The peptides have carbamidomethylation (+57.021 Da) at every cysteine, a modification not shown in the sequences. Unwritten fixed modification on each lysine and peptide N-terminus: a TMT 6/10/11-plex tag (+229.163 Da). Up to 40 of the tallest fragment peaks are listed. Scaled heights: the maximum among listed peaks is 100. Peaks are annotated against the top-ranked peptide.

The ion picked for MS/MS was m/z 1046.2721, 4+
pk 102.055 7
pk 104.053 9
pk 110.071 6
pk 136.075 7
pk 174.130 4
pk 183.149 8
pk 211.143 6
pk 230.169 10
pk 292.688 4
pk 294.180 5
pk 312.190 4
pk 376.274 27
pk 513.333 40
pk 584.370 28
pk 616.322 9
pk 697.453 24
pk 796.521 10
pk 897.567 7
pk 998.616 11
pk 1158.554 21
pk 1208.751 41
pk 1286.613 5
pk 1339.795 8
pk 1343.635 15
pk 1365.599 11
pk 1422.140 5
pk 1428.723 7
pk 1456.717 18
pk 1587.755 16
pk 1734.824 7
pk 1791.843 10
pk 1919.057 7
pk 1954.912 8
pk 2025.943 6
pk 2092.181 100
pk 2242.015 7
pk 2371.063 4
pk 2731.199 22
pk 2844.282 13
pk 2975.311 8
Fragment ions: y1 +K at 376.274; y2 +H at 513.333; y3 +A at 584.370; y3++ at 292.688; y4 +L at 697.453; y5 +V at 796.521; y6 +T at 897.567; y7 +T at 998.616; y9 +PL at 1208.751; y10 +M at 1339.795; b3 +RDD at 616.322; b9 at 1158.554; b10 +Q at 1286.613; b11 +G at 1343.635; b12 +L at 1456.717; b13 +M at 1587.755; b14 +F at 1734.824; b15 +G at 1791.843; b16 +Y at 1954.912; b17 +A at 2025.943; b19 +TD at 2242.015; b20 +E at 2371.063; b23++ +TEE at 1365.599; b24++ +L at 1422.140; a12 at 1428.723; PL-CO internal at 183.149; PL internal at 211.143; PLT-H2O internal at 294.180; PLT internal at 312.190; Imm-E at 102.055; Imm-M at 104.053; Imm-H at 110.071; Imm-Y at 136.075; whole tag at 230.169
Ranked matches:
* RDDEIGAGDQGLMFGYATDETEELMPLTTVLAHK (99%)
Modifications: only the fixed ones
Molecular formula: C176[13C]8H291N43[15N]2O61S2
Calculated mass: 4181.0703 Da
Mass error: -2.6 ppm
Matched intensity: 73%
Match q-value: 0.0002
Protein match: S-adenosylmethionine synthase (NEMVEDRAFT_v1g181936, A7RTZ9)
Protein positions: 160-193

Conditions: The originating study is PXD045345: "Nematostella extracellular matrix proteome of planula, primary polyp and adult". Taxon: Nematostella vectensis. Conditions of this sample: material: decellularized mesoglea (extracellular matrix). Digested with trypsin. Which instrument? Q Exactive.